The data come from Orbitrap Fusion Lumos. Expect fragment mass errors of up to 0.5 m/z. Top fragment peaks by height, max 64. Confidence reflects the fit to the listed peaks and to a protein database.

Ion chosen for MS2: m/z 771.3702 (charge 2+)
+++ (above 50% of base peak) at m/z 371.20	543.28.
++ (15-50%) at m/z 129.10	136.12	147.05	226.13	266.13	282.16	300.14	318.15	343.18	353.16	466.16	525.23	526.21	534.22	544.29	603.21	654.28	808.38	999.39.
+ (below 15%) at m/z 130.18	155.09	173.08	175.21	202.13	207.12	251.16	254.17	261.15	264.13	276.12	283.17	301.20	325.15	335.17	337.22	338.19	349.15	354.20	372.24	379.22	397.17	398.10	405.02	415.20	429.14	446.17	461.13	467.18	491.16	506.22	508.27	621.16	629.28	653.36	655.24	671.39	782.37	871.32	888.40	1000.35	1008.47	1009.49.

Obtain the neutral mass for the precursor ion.
1540.726 Da, calculated as (m/z − 1.00728) × 2.

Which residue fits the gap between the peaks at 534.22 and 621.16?
Subtraction gives 86.94, which matches the residue mass of serine (S) (87.03).

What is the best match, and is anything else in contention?
#1 (-nh3)-QSTAYSLHQPQGNK, confident, 99%

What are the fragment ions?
[(129.10, "y1-H2O+"), (136.12, "imm. Y"), (147.05, "y1+"), (261.15, "y2+"), (282.16, "b3-H2O+"), (300.14, "b3+"), (318.15, "y3+"), (343.18, "a4+"), (353.16, "b4-H2O+"), (371.20, "b4+"), (372.24, "b4+ 13C"), (446.17, "y4+"), (461.13, "y8++"), (506.22, "a5+"), (525.23, "y5-H2O+"), (526.21, "y5-NH3+"), (534.22, "b5+"), (543.28, "y5+"), (544.29, "y5+ 13C"), (603.21, "b6-H2O+"), (621.16, "b6+"), (653.36, "y6-H2O+"), (654.28, "y6-NH3+"), (655.24, "y6-NH3+ 13C"), (671.39, "y6+"), (808.38, "y7+"), (871.32, "b8+"), (999.39, "b9+"), (1000.35, "b9+ 13C"), (1008.47, "y9+"), (1009.49, "y9+ 13C")]

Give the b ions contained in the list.
b3, b4, b5, b6, b8 and b9.

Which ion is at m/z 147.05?
Identity of m/z 147.05: y1+ - the last residue (K), charge 1+.

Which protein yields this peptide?
Arf-GAP with SH3 domain, ANK repeat and PH domain-containing protein 2 (Asap2, Q7SIG6), residues 292 to 305.

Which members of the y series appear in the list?
y1, y2, y3, y4, y5, y6, y7, y8 and y9.